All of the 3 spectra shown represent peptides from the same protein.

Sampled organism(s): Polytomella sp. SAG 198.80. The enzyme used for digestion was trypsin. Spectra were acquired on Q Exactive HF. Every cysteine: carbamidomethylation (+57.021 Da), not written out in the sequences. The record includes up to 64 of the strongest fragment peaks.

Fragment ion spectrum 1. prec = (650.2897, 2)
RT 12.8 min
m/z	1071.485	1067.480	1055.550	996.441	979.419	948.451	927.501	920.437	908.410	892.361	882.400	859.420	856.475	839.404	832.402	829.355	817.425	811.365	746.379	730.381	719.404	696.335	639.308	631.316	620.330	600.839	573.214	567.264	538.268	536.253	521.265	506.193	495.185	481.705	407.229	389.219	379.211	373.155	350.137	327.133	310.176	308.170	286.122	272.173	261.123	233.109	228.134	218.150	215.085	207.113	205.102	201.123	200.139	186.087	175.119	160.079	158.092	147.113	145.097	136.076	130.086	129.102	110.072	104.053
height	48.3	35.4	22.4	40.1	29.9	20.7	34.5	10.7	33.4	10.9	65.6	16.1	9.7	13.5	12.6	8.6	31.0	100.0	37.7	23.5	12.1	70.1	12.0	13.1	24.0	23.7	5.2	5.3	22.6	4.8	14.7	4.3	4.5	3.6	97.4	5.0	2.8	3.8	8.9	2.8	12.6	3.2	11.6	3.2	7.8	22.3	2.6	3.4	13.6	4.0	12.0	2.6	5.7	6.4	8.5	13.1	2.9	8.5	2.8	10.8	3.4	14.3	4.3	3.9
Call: MTANADGTMPYK [99%]
Identified fragments:
811.365: y7
407.229: y3
696.335: y6
882.400: y8
996.441: y9
1067.480: y10
979.419: y9-NH3
538.268: y4
129.102: y1-H2O
215.085: b2-H2O
310.176: y2
639.308: y5
205.102: a2
286.122: b3-H2O
136.076: Y immonium
147.113: y1
261.123: int(PY)
186.087: int(AN)
389.219: y3-H2O
104.053: M immonium
130.086: y1-NH3
158.092: int(AN-CO)

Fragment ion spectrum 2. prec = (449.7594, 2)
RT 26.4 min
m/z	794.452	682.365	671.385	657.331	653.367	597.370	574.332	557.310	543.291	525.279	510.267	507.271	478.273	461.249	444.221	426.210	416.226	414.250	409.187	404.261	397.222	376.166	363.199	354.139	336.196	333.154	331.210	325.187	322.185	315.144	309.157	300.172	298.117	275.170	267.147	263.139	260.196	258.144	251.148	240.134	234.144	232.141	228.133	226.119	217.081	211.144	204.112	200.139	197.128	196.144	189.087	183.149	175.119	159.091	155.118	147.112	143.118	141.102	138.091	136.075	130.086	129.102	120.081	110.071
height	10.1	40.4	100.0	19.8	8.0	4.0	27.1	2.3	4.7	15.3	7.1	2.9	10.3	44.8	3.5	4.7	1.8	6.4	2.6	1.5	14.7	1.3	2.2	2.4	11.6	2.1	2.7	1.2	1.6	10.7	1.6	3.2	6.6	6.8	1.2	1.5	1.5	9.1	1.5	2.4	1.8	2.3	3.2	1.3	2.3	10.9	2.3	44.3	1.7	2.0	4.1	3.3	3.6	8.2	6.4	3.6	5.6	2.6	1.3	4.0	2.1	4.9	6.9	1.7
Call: NLPLWQK [99%]
Identified fragments:
671.385: y5
461.249: y3
200.139: a2
574.332: y4
525.279: int(PLWQ)
397.222: int(PLW)
336.196: y5²⁺
211.144: int(LP)
315.144: int(WQ)
258.144: y2-NH3
159.091: W immonium
275.170: y2
129.102: y1-H2O
147.112: y1
444.221: y3-NH3
183.149: int(LP-CO)
300.172: int(LW)
228.133: b2
557.310: y4-NH3
130.086: y1-NH3
325.187: b3

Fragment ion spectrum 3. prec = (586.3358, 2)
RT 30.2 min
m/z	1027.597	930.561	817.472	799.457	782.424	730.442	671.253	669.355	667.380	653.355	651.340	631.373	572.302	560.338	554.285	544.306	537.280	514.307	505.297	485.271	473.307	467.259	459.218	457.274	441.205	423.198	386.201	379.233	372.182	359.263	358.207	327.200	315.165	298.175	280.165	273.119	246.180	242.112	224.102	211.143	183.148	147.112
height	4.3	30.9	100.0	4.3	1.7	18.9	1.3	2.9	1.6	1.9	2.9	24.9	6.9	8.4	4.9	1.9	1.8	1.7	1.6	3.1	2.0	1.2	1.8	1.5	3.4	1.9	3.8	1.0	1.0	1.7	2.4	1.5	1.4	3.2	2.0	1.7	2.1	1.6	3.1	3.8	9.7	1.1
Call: GSPLSVASNIVK [99%]
Identified fragments:
817.472: y8
930.561: y9
631.373: y6
730.442: y7
183.148: int(PL-CO)
560.338: y5
799.457: y8-H2O
1027.597: y10
386.201: int(ASNI)
211.143: int(PL)
298.175: int(SPL)
224.102: b3-H2O
246.180: y2
280.165: int(SPL-H2O)
473.307: y4
359.263: y3
514.307: y10²⁺
273.119: int(ASN)
505.297: y10-H2O²⁺
242.112: b3
327.200: int(NIV)
457.274: y9-NH3²⁺
315.165: int(SNI)
147.112: y1

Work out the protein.
Uncharacterized protein (PPAR00522_LOCUS8147, A0A6U0UXS4, Polytomella parva).

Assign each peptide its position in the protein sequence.
GSPLSVASNIVK (47-58), NLPLWQK (102-108), MTANADGTMPYK (236-247).

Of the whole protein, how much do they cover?
They cover 10% of the protein, 31 of its 299 residues.